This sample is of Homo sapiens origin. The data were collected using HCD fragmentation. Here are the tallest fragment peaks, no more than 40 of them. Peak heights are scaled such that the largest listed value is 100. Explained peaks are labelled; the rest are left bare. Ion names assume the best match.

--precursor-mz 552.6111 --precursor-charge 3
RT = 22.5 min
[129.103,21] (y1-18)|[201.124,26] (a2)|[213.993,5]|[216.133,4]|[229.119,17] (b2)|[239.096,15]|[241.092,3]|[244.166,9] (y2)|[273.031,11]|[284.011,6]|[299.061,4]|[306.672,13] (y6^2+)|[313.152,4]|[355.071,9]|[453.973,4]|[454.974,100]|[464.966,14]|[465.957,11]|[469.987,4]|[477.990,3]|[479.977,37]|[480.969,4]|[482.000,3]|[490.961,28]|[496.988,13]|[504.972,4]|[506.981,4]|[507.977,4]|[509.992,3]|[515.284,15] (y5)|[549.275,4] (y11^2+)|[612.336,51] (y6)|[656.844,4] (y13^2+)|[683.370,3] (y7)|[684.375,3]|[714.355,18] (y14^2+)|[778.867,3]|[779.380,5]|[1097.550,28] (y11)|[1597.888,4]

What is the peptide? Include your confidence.
VEDSKPDTTAPPSSPK (prob. 99%)

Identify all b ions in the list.
b2.

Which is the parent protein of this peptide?
Calnexin (CANX, P27824), residues 42 to 57.